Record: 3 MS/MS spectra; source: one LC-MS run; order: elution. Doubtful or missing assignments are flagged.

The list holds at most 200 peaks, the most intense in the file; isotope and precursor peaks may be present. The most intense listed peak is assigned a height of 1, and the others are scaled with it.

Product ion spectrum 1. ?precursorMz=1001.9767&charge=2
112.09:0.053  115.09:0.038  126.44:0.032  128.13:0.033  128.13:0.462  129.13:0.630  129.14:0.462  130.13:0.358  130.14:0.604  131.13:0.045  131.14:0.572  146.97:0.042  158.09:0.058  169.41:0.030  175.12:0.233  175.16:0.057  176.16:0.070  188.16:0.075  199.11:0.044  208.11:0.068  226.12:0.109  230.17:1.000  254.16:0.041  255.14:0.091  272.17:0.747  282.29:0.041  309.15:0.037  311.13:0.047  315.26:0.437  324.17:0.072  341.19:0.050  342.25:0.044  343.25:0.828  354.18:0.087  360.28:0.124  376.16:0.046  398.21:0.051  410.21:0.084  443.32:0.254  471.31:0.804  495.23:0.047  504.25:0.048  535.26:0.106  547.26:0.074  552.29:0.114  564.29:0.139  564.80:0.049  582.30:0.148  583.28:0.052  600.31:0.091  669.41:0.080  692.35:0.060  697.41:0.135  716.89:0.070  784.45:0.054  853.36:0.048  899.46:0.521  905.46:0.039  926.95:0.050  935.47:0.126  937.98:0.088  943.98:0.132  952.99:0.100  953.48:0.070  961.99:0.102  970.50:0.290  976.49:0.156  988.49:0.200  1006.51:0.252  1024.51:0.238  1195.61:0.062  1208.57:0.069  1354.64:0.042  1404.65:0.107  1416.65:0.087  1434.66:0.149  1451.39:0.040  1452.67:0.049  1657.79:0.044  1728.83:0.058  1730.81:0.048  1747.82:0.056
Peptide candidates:
1) (tmt)-LQPESDAPQQPGSS(ph)PR - 0.98
Ion assignments: 112.09 (R-NH3 immonium); 128.13 (reporter ion); 128.13 (reporter ion); 129.13 (reporter ion); 129.14 (reporter ion); 130.13 (reporter ion); 130.14 (reporter ion); 131.13 (reporter ion); 131.14 (reporter ion); 158.09 (y1-NH3); 175.12 (y1); 226.12 (internal QP); 230.17 (whole tag); 254.16 (y2-H2O); 255.14 (y2-NH3); 272.17 (y2); 315.26 (a1); 341.19 (y3-H3PO4); 343.25 (b1); 354.18 (internal PQQ); 443.32 (a2); 471.31 (b2); 582.30 (y6-H3PO4); 669.41 (a4); 697.41 (b4); 784.45 (b5); 899.46 (b6); 935.47 (y9-H3PO4); 952.99 (p-H3PO4²⁺); 953.48 (b7-NH3); 970.50 (b7); 1006.51 (y10-H3PO4); 1195.61 (b9); 1208.57 (y12-H3PO4); 1434.66 (y14-H3PO4)

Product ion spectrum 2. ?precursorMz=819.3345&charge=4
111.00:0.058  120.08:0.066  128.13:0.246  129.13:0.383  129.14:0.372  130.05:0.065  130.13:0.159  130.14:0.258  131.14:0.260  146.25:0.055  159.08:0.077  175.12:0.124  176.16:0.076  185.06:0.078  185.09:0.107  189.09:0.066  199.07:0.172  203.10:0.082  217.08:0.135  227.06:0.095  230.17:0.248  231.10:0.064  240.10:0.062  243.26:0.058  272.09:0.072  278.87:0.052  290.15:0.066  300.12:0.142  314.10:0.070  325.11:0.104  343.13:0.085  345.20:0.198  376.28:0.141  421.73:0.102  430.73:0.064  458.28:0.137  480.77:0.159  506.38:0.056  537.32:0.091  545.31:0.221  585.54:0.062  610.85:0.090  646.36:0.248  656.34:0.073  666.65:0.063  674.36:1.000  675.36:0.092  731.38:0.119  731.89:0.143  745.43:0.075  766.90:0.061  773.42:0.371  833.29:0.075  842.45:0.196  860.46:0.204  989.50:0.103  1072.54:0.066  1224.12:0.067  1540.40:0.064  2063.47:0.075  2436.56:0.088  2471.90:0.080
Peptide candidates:
1) (tmt)-DLSEVSET(ph)TES(ph)TDVK(tmt)DSSEASDS(ph)AS - 0.10
2) (tmt)-DLSEVSET(ph)TES(ph)TDVK(tmt)DSSEAS(ph)DSAS - 0.10
3) (tmt)-DLSEVSET(ph)TES(ph)TDVK(tmt)DSS(ph)EASDSAS - 0.05
4) (tmt)-DLSEVSET(ph)TES(ph)TDVK(tmt)DS(ph)SEASDSAS - 0.05
Ion assignments (first sequence): 128.13 (reporter ion); 129.13 (reporter ion); 129.14 (reporter ion); 130.13 (reporter ion); 130.14 (reporter ion); 131.14 (reporter ion); 159.08 (y2-H2O); 230.17 (whole tag); 345.20 (b1); 458.28 (b2); 545.31 (b3); 646.36 (a4); 656.34 (b4-H2O); 674.36 (b4); 675.36 (b4+i); 745.43 (a5); 773.42 (b5); 842.45 (b6-H2O); 860.46 (b6); 989.50 (b7); 1072.54 (b8-H3PO4)

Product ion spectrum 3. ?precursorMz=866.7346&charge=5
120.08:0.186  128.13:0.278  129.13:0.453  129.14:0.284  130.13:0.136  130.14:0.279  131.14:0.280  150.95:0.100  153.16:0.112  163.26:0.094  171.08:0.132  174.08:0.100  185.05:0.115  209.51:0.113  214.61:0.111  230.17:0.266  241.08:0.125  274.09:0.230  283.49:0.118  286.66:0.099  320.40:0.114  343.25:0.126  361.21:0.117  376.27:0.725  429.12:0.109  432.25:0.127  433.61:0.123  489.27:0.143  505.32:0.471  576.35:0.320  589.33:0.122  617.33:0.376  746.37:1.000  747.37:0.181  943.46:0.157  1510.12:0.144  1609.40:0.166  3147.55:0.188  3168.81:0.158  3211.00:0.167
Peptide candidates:
1) (tmt)-MAGQEIPEEGREVEEFS(ph)EDDDEDDS(ph)DDS(ph)EAEK(tmt) - 0.60
Ion assignments: 120.08 (F immonium); 128.13 (reporter ion); 129.13 (reporter ion); 129.14 (reporter ion); 130.13 (reporter ion); 130.14 (reporter ion); 131.14 (reporter ion); 230.17 (whole tag); 361.21 (b1); 376.27 (y1); 432.25 (b2); 489.27 (b3); 505.32 (y2); 576.35 (y3); 589.33 (a4); 617.33 (b4); 746.37 (b5); 747.37 (b5+i)

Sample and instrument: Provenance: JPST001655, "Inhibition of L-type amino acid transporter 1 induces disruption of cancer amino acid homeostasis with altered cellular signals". The sample derives from Homo sapiens. Tryptic phosphopeptides enriched by Fe(III)-IMAC, TMT 10-plex labeled, mixed, high pH C18 fractionated; nano LC-MS/MS on Q Exactive, MS2-based TMT quantitation. Sample conditions: material: biliary tract cancer cells; strain: KKU-100; time: 30 min; extract: Fe(III)-IMAC phosphopeptide enrichment. The proteins had been digested by trypsin. The spectra were recorded on Q Exactive.